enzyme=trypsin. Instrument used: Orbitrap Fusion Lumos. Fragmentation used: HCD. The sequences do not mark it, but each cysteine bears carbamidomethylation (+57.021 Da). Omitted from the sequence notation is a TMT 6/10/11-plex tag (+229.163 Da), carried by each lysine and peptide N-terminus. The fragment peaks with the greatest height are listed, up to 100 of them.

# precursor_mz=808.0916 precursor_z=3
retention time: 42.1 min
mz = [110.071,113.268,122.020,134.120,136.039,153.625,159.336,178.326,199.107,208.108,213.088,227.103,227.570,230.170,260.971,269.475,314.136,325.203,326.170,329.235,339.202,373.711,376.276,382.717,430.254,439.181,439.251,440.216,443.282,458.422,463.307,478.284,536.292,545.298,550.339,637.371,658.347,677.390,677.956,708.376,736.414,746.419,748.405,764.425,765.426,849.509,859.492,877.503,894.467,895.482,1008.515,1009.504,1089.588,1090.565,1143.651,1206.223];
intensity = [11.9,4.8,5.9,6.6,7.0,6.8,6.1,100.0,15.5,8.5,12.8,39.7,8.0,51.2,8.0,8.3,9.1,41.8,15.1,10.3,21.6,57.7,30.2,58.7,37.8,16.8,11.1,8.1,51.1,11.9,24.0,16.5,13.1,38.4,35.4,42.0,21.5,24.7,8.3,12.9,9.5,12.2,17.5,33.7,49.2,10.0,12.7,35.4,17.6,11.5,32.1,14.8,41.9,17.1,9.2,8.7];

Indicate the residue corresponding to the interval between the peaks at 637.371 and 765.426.
The residue matching the gap of 128.055 is glutamine (Q), residue mass 128.059.

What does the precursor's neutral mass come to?
The value is 2421.253 Da, the product of (m/z − 1.00728) and 3.

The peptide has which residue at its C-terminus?
Residue: lysine (K).

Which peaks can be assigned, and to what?
382.717 b5++
373.711 b5-H2O++
230.170 intact tag
443.282 b2
765.426 y5
637.371 y4
1089.588 b8
227.103 internal-PE
545.298 b8++
430.254 b6-H2O++
550.339 y3
877.503 b6
764.425 b5
1008.515 y7
376.276 y1
677.390 b4
463.307 y2
339.202 b4++
658.347 b10++
894.467 y6
748.405 y5-NH3
1090.565 y8-NH3
439.181 internal-PDPE
199.107 internal-PE-CO
326.170 internal-LPD
536.292 b8-H2O++
213.088 internal-PD
859.492 b6-H2O
746.419 b5-H2O
110.071 H immonium
329.235 b1
849.509 a6
440.216 internal-PEVN

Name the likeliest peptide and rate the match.
VNPHSLPDPEVNEQSSSK
Certainty: near certain, 99%

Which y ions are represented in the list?
y1, y2, y3, y4, y5, y6 and y7.